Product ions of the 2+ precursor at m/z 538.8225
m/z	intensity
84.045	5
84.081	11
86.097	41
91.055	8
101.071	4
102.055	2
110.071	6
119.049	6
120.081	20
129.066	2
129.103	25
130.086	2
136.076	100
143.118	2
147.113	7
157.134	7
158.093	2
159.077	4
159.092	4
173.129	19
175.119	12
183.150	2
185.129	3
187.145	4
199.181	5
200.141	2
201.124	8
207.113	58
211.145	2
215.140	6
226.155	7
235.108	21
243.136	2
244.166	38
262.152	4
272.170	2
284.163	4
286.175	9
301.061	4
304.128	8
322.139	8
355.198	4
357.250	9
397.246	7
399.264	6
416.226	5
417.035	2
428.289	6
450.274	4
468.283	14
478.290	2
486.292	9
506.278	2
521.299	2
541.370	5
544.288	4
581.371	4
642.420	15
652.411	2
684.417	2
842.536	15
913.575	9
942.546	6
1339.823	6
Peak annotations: 147.113 y1+ +K | 244.166 y2+ +P | 357.250 y3+ +L | 428.289 y4+ +A | 541.370 y5+ +L | 642.420 y6+ +T | 842.536 y8+ +SL | 913.575 y9+ +A | 235.108 b2+ +YA | 322.139 b3+ +S | 129.103 y1-H2O+ | 130.086 y1-NH3+ | 226.155 y2-H2O+ | 304.128 b3-H2O+ | 207.113 a2+ | 157.134 int LA-CO | 159.077 int AS | 173.129 int SL-CO | 183.150 int LP-CO | 185.129 int LA | 187.145 int LT-CO | 201.124 int SL | 211.145 int LP | 215.140 int LT | 286.175 int TLA | 399.264 int LTLA | 84.081 imm. K-NH3 | 86.097 imm. L/I | 136.076 imm. Y
Putative peptide: YASLTLALPK
Assignment confidence: 99%
Other candidates: -
Modified residues: none
Calculated monoisotopic mass: 1075.6277 Da
Error: +2.5 ppm
Backbone bonds with an ion: 9 of 9
Neutral mass: 1075.630 Da
Residues whose order the peaks leave open: none

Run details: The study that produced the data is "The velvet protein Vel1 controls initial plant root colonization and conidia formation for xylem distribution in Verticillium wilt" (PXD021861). Organism(s): Verticillium dahliae JR2. Recorded for this sample: strain: JR2; material: mycelium; medium: potato dextrose medium; time: 72 h growth; extract: GFP-Trap affinity pull-down. Proteolysis: trypsin. The mass spectrometer used for acquisition was Q Exactive HF. The peak lists were processed by MaxQuant, which moves fragments of known charge to their 1+ m/z.